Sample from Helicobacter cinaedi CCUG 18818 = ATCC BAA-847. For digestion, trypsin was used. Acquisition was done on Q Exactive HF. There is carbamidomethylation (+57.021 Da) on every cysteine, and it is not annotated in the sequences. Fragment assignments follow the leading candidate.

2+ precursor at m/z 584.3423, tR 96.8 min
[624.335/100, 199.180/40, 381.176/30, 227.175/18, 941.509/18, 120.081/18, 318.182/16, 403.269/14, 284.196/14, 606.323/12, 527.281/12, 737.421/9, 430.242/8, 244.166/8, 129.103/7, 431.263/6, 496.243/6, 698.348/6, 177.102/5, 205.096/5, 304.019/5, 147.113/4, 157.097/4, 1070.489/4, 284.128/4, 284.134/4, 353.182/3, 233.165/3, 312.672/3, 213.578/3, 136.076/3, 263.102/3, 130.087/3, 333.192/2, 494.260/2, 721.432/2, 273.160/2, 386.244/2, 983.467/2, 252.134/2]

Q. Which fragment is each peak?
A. 147.113 is y1 +K; 244.166 is y2 +P; 527.281 is y5 +PGE; 624.335 is y6 +P; 312.672 is y6^2; 737.421 is y7 +I; 941.509 is y9 +GF; 227.175 is b2 +LL; 284.196 is b3 +G; 431.263 is b4 +F; 129.103 is y1-H2O; 130.087 is y1-NH3; 606.323 is y6-H2O; 199.180 is a2; 403.269 is a4; 177.102 is int. GF-CO; 205.096 is int. GF; 252.134 is int. PPG; 318.182 is int. LGF; 381.176 is int. PPGE; 120.081 is imm. F

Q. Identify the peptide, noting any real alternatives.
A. LLGFIPPGEPK
P(correct): 0.99
Other contenders: none close

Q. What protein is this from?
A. Flagellar motor protein (motA, A0AAI8QHN4), residues 241 to 251.

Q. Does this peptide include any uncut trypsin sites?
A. Count: 0.

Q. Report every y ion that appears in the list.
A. y1, y2, y5, y6, y7 and y9.

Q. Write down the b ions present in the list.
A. b2, b3 and b4.